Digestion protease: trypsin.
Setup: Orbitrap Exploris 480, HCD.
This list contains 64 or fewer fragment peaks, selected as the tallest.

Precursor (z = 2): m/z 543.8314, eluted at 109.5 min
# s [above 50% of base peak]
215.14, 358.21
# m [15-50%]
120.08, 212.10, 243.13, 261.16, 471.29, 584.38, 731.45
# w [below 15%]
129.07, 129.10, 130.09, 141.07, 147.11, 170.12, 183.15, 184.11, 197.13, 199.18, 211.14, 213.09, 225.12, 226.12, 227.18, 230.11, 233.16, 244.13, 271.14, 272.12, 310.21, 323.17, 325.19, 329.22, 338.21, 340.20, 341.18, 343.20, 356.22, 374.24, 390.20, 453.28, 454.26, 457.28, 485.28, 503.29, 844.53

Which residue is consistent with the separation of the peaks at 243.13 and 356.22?
Peak-to-peak difference 113.09; matches leucine or isoleucine (L/I), residue mass 113.08.

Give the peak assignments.
  120.08 imm F
  129.10 y1-H2O
  130.09 y1-NH3
  147.11 y1
  183.15 int. LP-CO
  184.11 int. PN-CO
  199.18 int. LI-CO
  211.14 int. LP
  212.10 int. PN
  215.14 a2
  225.12 b2-H2O
  227.18 int. LI
  243.13 b2
  244.13 y2-NH3
  261.16 y2
  325.19 int. LPN
  338.21 b3-H2O
  340.20 y3-H2O
  341.18 y3-NH3
  356.22 b3
  358.21 y3
  374.24 int. LIF
  453.28 y4-H2O
  454.26 y4-NH3
  471.29 y4
  485.28 b4-H2O
  503.29 b4
  584.38 y5
  731.45 y6
  844.53 y7

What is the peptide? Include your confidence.
ELIFLLPNK [very high]

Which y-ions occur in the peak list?
y1, y2, y3, y4, y5, y6 and y7.

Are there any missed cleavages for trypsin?
The peptide contains none.

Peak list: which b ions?
b2, b3 and b4.

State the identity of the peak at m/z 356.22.
m/z 356.22, ion b3, the first 3 residues (ELI), charge 1+.